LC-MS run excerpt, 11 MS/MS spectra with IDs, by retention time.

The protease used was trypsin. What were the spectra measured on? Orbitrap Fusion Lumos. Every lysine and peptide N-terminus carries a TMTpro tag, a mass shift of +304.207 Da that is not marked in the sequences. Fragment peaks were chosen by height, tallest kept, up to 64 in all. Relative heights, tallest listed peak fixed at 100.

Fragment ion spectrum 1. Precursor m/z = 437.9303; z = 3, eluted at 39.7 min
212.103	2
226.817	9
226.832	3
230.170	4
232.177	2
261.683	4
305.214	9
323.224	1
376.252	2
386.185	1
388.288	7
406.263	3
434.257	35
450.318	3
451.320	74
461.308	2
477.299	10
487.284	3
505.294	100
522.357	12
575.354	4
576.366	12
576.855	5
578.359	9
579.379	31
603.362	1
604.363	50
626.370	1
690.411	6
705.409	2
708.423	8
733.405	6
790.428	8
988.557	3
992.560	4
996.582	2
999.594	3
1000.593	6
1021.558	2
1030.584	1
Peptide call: EAVEGAK 98%
Marked peaks:
b2: 505.294
y1: 451.320
b3: 604.363
b1: 434.257
y3: 579.379
y2: 522.357
a3: 576.366
a2: 477.299
intact tag: 305.214
y4: 708.423
b5: 790.428
b4: 733.405
y4-H2O: 690.411
y2^2: 261.683
b2-H2O: 487.284
a1: 406.263
a4: 705.409

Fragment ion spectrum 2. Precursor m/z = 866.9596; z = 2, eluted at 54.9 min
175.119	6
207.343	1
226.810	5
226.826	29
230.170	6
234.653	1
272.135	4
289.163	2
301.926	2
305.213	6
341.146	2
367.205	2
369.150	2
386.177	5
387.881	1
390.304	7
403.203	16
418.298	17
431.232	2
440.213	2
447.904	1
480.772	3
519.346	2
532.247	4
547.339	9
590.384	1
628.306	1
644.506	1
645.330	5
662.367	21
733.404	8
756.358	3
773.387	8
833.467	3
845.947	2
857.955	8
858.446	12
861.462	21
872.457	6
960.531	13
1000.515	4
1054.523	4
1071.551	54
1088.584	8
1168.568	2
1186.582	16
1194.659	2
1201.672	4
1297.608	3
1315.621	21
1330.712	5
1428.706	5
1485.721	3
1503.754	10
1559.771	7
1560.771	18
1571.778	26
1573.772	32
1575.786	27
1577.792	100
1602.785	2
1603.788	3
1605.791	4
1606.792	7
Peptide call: LEDAQVQLENNR 99%
Marked peaks:
y9: 1071.551
b3: 662.367
y11: 1315.621
b5: 861.462
b1: 418.298
y10: 1186.582
y3: 403.203
b6: 960.531
prec-NH3^2: 858.446
b2: 547.339
y6: 773.387
b4: 733.404
prec-H2O^2: 857.955
b7: 1088.584
a1: 390.304
intact tag: 305.213
y7: 872.457
y1: 175.119
y5: 645.330
y3-NH3: 386.177
b9: 1330.712
b8: 1201.672
y8: 1000.515
y2-NH3: 272.135
y9-NH3: 1054.523
y4: 532.247
y11-H2O: 1297.608
a5: 833.467
y6-NH3: 756.358
y10-H2O: 1168.568
y2: 289.163
a2: 519.346
y5-NH3: 628.306

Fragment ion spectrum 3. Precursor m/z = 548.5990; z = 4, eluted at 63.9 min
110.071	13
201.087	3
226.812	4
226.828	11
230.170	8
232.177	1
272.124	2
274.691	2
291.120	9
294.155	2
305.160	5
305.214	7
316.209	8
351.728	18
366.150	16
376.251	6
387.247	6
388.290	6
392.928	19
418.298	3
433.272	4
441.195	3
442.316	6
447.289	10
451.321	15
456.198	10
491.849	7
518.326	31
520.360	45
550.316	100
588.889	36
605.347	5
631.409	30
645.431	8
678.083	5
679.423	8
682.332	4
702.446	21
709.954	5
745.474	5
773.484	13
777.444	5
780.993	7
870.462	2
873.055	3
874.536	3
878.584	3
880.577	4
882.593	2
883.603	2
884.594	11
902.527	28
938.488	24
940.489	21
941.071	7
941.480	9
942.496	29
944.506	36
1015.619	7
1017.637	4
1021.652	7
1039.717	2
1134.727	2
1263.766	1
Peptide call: AAALAAEIHGVKK 99%
Marked peaks:
y4^2: 520.360
y5^2: 588.889
b3: 518.326
b4: 631.409
b7: 902.527
b5: 702.446
y5^3: 392.928
y1: 451.321
b6: 773.484
imm. H: 110.071
b2: 447.289
y6^2: 645.431
b8: 1015.619
y3^2: 491.849
y9^2: 780.993
intact tag: 305.214
b1: 376.251
y2^2: 442.316
y8^2: 745.474
y7^2: 709.954
b10^2: 605.347
y11^2: 873.055
a7: 874.536
int AE: 201.087
int AAE: 272.124
int HGV: 294.155
y4: 1039.717

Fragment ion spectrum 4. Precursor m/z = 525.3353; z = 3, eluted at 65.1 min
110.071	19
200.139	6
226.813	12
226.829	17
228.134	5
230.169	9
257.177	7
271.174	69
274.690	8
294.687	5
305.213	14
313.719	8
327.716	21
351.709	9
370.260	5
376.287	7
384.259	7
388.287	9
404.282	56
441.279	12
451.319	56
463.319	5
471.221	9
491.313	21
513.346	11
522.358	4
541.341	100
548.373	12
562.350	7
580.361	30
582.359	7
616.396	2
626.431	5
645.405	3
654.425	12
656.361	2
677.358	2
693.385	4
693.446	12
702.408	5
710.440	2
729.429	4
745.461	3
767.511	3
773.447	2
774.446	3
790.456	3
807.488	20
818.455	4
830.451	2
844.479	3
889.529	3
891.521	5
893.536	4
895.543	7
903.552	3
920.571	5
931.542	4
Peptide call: VHIINLEK 99%
Marked peaks:
b2: 541.341
b2^2: 271.174
b1: 404.282
y1: 451.319
y2: 580.361
b3^2: 327.716
y4: 807.488
imm. H: 110.071
intact tag: 305.213
y3: 693.446
b3: 654.425
b5^2: 441.279
a2: 513.346
y2-H2O: 562.350
b4^2: 384.259
a1: 376.287
int IN-CO: 200.139
int IN: 228.134
y5: 920.571
a3: 626.431
y5-NH3: 903.552
y4-NH3: 790.456
b4: 767.511

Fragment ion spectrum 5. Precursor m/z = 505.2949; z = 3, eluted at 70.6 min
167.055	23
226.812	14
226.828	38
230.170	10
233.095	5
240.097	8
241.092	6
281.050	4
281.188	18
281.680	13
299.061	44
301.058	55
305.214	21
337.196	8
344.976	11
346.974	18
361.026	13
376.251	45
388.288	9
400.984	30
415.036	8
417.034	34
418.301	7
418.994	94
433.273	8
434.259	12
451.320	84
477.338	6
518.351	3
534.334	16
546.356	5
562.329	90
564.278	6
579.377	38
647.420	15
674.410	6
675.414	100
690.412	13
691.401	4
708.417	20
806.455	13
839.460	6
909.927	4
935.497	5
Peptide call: AWLMEQK 99%
Marked peaks:
b3: 675.414
b2: 562.329
y1: 451.320
b1: 376.251
y2: 579.377
intact tag: 305.214
y3: 708.417
a2: 534.334
a3: 647.420
b4: 806.455
y3-H2O: 690.412
y2-NH3^2: 281.680
y4: 839.460
b5: 935.497

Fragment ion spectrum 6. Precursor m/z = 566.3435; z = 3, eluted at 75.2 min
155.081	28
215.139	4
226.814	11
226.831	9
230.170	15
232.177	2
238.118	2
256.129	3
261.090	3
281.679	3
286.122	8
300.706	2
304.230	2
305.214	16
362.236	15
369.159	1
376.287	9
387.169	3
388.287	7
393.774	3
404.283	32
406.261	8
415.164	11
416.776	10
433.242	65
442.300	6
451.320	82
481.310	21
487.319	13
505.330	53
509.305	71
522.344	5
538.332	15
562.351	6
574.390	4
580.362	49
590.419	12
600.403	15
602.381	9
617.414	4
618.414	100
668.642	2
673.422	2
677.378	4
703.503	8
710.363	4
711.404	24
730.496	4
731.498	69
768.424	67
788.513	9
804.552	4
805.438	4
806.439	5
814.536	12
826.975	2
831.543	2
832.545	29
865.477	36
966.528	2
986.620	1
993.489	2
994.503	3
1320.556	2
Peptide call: VTLLTPGMEK 99%
Marked peaks:
b3: 618.414
y1: 451.320
b4: 731.498
y4: 768.424
y5^2: 433.242
b2: 505.330
y2: 580.362
y5: 865.477
b1: 404.283
b5: 832.545
int PG: 155.081
y3: 711.404
intact tag: 305.214
b3-H2O: 600.403
b2-H2O: 487.319
b5-H2O: 814.536
a3: 590.419
int PGME: 415.164
a1: 376.287
int PGM: 286.122
a4: 703.503
y2-H2O: 562.351
a5: 804.552
int TL: 215.139
int ME: 261.090
int TPG: 256.129
int TPGM: 387.169
y2-H2O^2: 281.679
y6: 966.528
int TPG-H2O: 238.118
b7: 986.620

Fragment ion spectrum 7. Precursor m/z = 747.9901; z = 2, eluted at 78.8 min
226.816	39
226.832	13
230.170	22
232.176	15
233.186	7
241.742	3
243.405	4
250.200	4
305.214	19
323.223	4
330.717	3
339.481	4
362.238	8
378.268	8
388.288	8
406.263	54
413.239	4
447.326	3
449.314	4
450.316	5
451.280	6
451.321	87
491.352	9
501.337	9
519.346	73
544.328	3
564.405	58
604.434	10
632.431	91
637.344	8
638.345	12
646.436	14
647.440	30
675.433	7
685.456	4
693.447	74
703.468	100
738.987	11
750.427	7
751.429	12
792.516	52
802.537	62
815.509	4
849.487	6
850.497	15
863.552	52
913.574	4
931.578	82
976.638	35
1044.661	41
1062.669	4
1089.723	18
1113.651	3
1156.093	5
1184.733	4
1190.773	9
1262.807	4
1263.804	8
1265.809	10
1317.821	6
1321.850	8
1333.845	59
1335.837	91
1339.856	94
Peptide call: TLLAVEIK 99%
Marked peaks:
b4: 703.468
b3: 632.431
y1: 451.321
b6: 931.578
y3: 693.447
b2: 519.346
b5: 802.537
y2: 564.405
b1: 406.263
y4: 792.516
y5: 863.552
b7: 1044.661
y6: 976.638
intact tag: 305.214
y7: 1089.723
prec-H2O^2: 738.987
a3: 604.434
b2-H2O: 501.337
a2: 491.352
a1: 378.268
y3-H2O: 675.433
b6-H2O: 913.574
int LAVE: 413.239
b4-H2O: 685.456
Looks chimeric with: FADIVPVK (2+), giving b3 638.345, y3 647.440, b4 751.429, b5 850.497

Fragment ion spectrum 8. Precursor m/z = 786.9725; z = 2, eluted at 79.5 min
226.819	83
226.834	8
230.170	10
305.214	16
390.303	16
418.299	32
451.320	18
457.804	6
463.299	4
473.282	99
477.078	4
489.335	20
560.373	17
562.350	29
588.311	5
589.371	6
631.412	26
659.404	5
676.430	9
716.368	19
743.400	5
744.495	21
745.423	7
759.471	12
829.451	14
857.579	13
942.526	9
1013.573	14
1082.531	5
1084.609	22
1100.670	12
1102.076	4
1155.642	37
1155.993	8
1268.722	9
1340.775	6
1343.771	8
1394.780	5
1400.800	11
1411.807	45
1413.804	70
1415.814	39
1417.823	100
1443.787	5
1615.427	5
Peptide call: LAAALIGADGQIR 99%
Marked peaks:
y4: 473.282
y12: 1155.642
b1: 418.299
b4: 631.412
y11: 1084.609
b5: 744.495
b2: 489.335
y7: 716.368
b3: 560.373
a1: 390.303
intact tag: 305.214
y10: 1013.573
y8: 829.451
b6: 857.579
b9: 1100.670
b11-NH3: 1268.722
y9: 942.526
y5: 588.311

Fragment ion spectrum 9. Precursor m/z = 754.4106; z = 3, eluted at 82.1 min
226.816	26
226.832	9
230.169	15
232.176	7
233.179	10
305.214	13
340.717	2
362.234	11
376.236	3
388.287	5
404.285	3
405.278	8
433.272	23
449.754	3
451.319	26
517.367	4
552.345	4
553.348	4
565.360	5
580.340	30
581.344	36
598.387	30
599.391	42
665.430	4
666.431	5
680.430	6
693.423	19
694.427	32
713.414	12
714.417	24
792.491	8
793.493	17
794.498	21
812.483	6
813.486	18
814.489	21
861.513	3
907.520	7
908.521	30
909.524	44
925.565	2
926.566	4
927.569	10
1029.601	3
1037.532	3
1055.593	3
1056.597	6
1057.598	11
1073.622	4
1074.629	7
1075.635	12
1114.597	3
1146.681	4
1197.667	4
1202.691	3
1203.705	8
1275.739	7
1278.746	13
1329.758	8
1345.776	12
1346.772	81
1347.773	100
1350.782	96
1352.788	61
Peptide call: VLYAM(ox)NVLGNDWNK 90%
Marked peaks:
y1: 451.319
intact tag: 305.214
b3: 680.430
y2: 565.360
b2: 517.367
b1: 404.285
y6: 1037.532
Looks chimeric with: GAFIVDFK (2+), giving b2 433.272, b3 580.340, y2 598.387, b4 693.423, y3 713.414, b5 792.491, y4 812.483, b6 907.520, y5 925.565

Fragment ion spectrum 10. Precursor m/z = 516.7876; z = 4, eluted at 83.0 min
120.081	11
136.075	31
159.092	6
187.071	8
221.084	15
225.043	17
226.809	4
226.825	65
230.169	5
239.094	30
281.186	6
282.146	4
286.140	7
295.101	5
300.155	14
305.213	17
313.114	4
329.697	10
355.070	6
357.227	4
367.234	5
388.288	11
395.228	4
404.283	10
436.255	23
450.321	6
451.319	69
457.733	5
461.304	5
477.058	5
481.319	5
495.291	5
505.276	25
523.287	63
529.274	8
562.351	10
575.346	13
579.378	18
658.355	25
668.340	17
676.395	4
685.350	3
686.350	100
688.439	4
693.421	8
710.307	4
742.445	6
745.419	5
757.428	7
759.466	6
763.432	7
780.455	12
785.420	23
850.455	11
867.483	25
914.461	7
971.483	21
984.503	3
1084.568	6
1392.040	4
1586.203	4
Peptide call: MSYVEGLLSSNQK 99%
Marked peaks:
b3: 686.350
y1: 451.319
b2: 523.287
imm. Y: 136.075
b2-H2O: 505.276
a3: 658.355
y5: 867.483
b4: 785.420
b1: 436.255
b6: 971.483
y2: 579.378
intact tag: 305.213
b3-H2O: 668.340
int EGL: 300.155
y4: 780.455
y5-NH3: 850.455
y2-NH3: 562.351
int EG: 187.071
y3: 693.421
b5: 914.461
int VEG: 286.140
y4-NH3: 763.432
a4: 757.428
b7: 1084.568
a2: 495.291
int EGL-H2O: 282.146
y3-NH3: 676.395

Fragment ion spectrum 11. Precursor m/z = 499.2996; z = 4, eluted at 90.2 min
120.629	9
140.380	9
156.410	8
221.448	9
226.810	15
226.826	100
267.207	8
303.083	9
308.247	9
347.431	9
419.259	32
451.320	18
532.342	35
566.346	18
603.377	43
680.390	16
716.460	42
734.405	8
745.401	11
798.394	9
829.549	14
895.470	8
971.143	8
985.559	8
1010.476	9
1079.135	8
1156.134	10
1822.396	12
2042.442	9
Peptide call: NLALLLDSVANDK 99%
Marked peaks:
b3: 603.377
b4: 716.460
b2: 532.342
b1: 419.259
y1: 451.320
y2: 566.346
y3: 680.390
b5: 829.549
y4-NH3: 734.405